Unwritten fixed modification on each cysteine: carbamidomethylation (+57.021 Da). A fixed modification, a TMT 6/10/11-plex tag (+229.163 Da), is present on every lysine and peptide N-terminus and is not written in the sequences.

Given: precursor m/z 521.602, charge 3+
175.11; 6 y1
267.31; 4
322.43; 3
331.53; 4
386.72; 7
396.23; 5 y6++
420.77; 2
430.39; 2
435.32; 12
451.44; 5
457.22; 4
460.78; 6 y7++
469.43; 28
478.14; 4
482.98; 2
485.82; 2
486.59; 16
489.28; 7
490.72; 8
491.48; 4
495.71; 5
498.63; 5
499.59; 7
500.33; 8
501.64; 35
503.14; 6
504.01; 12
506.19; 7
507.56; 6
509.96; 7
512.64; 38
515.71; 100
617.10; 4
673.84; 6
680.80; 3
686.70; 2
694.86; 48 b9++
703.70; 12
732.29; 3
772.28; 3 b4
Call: RQEEEEAMRR
ID confidence: 99%
Chemical formula: C59[13C]4H108N21[15N]O22S | Calculated monoisotopic mass: 1561.7834 Da | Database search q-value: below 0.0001 | Protein match: YTH domain-containing family protein 3 (Ythdf3, Q8BYK6) | Species: Mus musculus | Order taken from the database: R1-E3, E5-R9

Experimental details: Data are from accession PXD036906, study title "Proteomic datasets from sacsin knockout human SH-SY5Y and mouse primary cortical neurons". The sample originates from Mus musculus. Digestion protease: trypsin. For these spectra the fragmentation method was CID. MS2 resolution: low (0.5 m/z tolerance).